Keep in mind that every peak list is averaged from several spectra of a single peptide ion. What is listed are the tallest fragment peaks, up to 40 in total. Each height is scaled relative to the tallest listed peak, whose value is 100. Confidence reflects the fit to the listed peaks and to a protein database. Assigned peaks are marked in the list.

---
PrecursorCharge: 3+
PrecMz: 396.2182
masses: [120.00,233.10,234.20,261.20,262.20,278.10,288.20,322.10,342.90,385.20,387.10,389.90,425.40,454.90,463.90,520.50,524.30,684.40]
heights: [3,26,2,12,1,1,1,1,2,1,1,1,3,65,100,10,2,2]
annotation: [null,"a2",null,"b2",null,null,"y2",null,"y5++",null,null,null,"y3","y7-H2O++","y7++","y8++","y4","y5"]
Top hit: FIELC(+57.02)VHLR - 99%
Chemical formula: C54H87N15O13S
Monoisotopic mass: 1185.6328 Da
Share of listed intensity explained: 95%
Protein: Eukaryotic translation initiation factor 3 subunit A (tif32, O74760)

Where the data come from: Source species: Schizosaccharomyces pombe. Frag. method: CID. MS2 resolution: low (0.5 m/z tolerance).